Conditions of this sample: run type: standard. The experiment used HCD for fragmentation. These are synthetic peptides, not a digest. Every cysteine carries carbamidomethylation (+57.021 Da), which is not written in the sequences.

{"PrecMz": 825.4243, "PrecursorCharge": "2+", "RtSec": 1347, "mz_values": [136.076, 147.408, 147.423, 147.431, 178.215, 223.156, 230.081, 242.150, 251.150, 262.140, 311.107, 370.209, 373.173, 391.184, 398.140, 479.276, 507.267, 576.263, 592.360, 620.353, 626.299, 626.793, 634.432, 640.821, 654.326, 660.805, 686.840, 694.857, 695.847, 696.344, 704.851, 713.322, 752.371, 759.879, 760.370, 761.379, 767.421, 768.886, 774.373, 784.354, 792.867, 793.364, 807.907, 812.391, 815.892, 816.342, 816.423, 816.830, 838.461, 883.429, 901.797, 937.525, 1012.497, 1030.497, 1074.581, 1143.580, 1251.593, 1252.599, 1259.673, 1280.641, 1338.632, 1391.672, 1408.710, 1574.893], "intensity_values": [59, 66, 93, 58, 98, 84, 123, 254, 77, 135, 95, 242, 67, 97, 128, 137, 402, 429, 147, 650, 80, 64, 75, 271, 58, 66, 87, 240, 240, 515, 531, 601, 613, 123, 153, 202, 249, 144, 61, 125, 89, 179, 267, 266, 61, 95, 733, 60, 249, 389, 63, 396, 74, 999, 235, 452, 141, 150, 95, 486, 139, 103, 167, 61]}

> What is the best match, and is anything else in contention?
LQQHIFAVHGQEDK
Confidence: 0.99
Alternative assignments: nothing close

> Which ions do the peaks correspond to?
262.140 is y2, 391.184 is y3, 576.263 is y5, 713.322 is y6, 812.391 is y7, 883.429 is y8, 1030.497 is y9, 1143.580 is y10, 1280.641 is y11, 640.821 is y11++, 1408.710 is y12, 704.851 is y12++, 768.886 is y13++, 242.150 is b2, 370.209 is b3, 507.267 is b4, 620.353 is b5, 767.421 is b6, 838.461 is b7, 937.525 is b8, 1074.581 is b9, 1259.673 is b11, 694.857 is b12++, 752.371 is b13++, 373.173 is y3-H2O, 1391.672 is y12-NH3, 695.847 is y12-H2O++, 696.344 is y12-NH3++, 759.879 is y13-H2O++, 760.370 is y13-NH3++, 479.276 is a4, 592.360 is a5, 816.423 is parent-H2O++, 223.156 is internal-HI-CO, 251.150 is internal-HI